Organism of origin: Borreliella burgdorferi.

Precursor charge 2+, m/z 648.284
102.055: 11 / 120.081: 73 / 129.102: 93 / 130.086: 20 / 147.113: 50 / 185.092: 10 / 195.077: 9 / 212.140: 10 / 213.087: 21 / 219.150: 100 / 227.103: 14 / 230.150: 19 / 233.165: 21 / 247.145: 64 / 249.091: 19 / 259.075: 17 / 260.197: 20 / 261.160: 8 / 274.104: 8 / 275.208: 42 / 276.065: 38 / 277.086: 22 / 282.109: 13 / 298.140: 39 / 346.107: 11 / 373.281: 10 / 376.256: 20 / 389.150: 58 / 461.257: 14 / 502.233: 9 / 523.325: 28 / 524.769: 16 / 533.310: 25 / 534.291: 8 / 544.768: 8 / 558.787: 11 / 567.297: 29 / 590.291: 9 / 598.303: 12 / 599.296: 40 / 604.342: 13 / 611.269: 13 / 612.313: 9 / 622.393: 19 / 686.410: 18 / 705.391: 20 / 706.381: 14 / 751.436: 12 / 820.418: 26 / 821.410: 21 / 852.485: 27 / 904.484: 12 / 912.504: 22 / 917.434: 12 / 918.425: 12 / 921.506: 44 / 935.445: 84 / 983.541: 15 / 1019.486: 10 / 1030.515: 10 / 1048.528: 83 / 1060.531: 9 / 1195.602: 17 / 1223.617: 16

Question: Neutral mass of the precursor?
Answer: Taking the proton mass 1.00728 off the m/z and then multiplying by 2 gives 1294.553 Da.

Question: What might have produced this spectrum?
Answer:
- M(+15.99)ES(+79.97)TEVFTKK: 95%

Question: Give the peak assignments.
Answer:
102.055 → E immonium
120.081 → F immonium
129.102 → y1-H2O
130.086 → y1-NH3
147.113 → y1
213.087 → b2-CH4SO
249.091 → a2
259.075 → b2-H2O
275.208 → y2
277.086 → b2
346.107 → b3-H3PO4
376.256 → y3
461.257 → y8-H3PO4^2+
523.325 → y4
599.296 → parent-H3PO4^2+
622.393 → y5
751.436 → y6
852.485 → y7
921.506 → y8-H3PO4
1019.486 → y8

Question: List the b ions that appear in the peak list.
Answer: b2.

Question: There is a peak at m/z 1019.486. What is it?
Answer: Assignment for m/z 1019.486: y8, i.e. the last 8 residues (STEVFTKK), charge 1+.